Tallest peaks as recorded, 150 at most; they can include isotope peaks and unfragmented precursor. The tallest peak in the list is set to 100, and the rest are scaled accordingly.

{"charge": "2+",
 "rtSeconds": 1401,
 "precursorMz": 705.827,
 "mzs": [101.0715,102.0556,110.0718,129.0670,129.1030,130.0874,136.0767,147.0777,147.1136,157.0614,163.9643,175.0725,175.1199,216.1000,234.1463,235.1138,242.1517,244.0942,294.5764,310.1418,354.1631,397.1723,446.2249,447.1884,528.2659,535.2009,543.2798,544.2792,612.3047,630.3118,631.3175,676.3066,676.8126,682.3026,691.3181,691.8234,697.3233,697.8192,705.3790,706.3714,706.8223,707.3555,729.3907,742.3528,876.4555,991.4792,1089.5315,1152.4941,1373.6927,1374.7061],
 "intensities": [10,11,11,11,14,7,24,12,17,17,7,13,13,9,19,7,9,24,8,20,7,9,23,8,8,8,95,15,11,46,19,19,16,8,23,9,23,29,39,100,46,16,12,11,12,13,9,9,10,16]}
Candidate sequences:
  SSSSADFVSPPN(deam)SK [0.98]
Explained intensity: 42%; Bond coverage: 8 of 13; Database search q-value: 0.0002; Source protein: NADH kinase POS5, mitochondrial (POS5, Q06892); Taxon: Saccharomyces cerevisiae; Observed mass: 1409.639 Da; Order not shown by the fragments: S3-A5, F7-V8, P11-N12
Peak labels: 129.1030 = y_1-H2O | 130.0874 = y_1-NH3 | 147.0777 = a_2 | 147.1136 = y_1 | 157.0614 = b_2-H2O | 175.0725 = b_2 | 234.1463 = y_2 | 244.0942 = b_3-H2O | 310.1418 = int(PPN(deam)) | 397.1723 = int(SPPN(deam)) | 446.2249 = y_4 | 535.2009 = b_6 | 543.2798 = y_5 | 544.2792 = y_5 isotope | 612.3047 = y_6-H2O | 630.3118 = y_6 | 631.3175 = y_6 isotope | 876.4555 = y_8 | 991.4792 = y_9

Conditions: Origin (species): Saccharomyces cerevisiae. Experimental condition: material: mitochondria; genotype: fmp40 deletion; method: Orbitrap Exploris 480, DDA positive mode. enzyme=trypsin. Fragmentation was carried out by HCD.